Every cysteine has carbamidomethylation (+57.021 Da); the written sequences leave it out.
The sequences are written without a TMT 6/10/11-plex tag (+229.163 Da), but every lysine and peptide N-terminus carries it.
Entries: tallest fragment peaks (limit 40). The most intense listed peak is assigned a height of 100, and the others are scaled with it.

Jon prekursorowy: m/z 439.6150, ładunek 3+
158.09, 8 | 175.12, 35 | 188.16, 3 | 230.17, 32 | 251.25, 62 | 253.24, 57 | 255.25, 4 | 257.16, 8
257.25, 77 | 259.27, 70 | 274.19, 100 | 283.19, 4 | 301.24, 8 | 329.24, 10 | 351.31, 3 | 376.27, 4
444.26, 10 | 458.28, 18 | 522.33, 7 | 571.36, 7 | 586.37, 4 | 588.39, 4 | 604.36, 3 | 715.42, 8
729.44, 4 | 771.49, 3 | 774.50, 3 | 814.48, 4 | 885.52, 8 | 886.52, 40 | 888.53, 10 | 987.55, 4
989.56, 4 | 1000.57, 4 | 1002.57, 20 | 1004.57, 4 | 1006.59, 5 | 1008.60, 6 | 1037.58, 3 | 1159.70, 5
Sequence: VEIKDVR
Estimated confidence: 0.95
Mods: only the fixed ones; Formula: C53[13C]8H107N13[15N]2O16; Theoretical neutral mass: 1315.8229 Da; Backbone bonds with an ion: 5 of 6; Measured neutral mass: 1315.823 Da
Matched peaks:
mz,ion
274.19,y2
175.12,y1
230.17,tag ion
458.28,b2
329.24,b1
715.42,int(EIKD)
158.09,y1-NH3
301.24,a1
257.16,y2-NH3
571.36,b3
522.33,b5++
729.44,y4-NH3
586.37,int(IKD)

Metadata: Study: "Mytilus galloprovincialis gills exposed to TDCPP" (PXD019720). Origin (species): Mytilus galloprovincialis. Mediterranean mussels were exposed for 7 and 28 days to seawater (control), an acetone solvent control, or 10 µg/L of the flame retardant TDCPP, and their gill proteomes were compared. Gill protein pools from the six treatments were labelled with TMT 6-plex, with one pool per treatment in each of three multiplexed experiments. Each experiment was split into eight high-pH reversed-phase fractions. The sample: run type: fraction series; material: gills; mixed conditions: control, solvent control (acetone) and TDCPP 10 µg/L at 7 and 28 days; extract: high pH reversed-phase peptide fraction; fraction: fraction 5. Digested with trypsin. Tandem mass spectra were obtained on LTQ Orbitrap Elite.